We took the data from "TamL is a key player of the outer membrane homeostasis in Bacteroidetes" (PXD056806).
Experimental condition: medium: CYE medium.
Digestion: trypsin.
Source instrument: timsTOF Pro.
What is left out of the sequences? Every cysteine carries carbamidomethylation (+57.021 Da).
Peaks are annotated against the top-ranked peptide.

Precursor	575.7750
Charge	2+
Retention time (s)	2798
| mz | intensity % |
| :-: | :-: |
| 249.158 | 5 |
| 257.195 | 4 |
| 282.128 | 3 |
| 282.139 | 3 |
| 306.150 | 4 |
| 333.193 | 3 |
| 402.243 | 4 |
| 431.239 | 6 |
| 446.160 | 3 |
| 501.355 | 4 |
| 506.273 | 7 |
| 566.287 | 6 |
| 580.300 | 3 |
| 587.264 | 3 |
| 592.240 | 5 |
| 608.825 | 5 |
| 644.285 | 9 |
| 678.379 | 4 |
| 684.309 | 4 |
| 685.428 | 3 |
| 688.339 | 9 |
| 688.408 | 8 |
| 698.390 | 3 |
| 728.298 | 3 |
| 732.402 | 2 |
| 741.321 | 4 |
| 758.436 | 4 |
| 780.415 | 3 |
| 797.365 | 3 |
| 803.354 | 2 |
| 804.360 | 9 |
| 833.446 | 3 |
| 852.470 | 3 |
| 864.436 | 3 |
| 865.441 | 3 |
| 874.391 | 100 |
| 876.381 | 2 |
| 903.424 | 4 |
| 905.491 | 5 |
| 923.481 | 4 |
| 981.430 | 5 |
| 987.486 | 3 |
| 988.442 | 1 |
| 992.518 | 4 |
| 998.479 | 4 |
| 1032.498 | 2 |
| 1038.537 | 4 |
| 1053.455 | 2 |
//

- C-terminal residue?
  Residue: lysine (K).

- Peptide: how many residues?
  Peptide length = 9 residues.

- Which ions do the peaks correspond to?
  [(333.19, "y2 +WK"), (688.34, "y5 +EEP"), (803.35, "y6 +D"), (874.39, "y7 +A"), (987.49, "y8 +L"), (249.16, "a2")]

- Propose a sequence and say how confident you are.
  - YLADEEPWK: firm, 99%